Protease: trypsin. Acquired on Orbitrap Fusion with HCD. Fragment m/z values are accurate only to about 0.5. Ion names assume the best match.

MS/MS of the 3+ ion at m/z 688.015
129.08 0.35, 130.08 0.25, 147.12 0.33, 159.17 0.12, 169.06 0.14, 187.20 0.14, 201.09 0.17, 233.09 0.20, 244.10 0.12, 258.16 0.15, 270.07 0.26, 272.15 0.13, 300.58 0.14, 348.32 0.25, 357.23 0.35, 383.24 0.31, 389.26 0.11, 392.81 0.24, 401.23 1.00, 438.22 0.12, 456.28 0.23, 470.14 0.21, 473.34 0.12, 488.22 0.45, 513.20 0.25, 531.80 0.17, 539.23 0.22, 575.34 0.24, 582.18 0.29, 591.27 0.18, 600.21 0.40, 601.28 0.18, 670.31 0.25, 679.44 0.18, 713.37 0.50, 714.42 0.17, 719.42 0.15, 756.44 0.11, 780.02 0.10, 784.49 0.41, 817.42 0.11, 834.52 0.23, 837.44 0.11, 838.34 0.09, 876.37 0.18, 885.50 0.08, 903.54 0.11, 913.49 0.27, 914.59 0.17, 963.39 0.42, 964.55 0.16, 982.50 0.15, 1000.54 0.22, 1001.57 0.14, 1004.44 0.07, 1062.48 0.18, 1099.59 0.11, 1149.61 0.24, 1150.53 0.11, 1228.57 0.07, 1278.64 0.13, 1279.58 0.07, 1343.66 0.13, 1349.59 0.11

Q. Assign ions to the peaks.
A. {"y1 +K": 147.12, "y3 +LE": 389.26, "y5 +SD": 591.27, "y6 +K": 719.42, "y7 +D": 834.52, "y8 +E": 963.39, "y9 +V": 1062.48, "y9 2+": 531.80, "y10 +S": 1149.61, "y10 2+": 575.34, "y11 +E": 1278.64, "y12 +A": 1349.59, "y13 3+ +L": 488.22, "b2 +RD": 272.15, "b5 +AAV": 513.20, "b6 +S": 600.21, "b6 2+": 300.58, "b7 +L": 713.37, "b7 2+": 357.23, "b8 +A": 784.49, "b8 2+": 392.81, "b9 +E": 913.49, "b10 +S": 1000.54, "b11 +V": 1099.59, "b12 +E": 1228.57, "b13 +D": 1343.66, "b15 2+ +KS": 780.02, "b16 2+ +D": 837.44, "y2-H2O": 258.16, "y7-NH3": 817.42, "b10-H2O": 982.50, "a8": 756.44, "a1 or y1-H2O": 129.08, "b6 13C": 601.28, "b7 13C": 714.42, "b9 13C": 914.59, "y8 13C": 964.55, "b10 13C": 1001.57, "y10 13C": 1150.53, "y11 13C": 1279.58}

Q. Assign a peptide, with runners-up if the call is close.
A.
#1 RDAAVSLAESVEDKSDLEK 99%

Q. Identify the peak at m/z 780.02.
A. The ion observed at m/z 780.02 is b15 2+. It represents the first 15 residues (RDAAVSLAESVEDKS), charge 2+.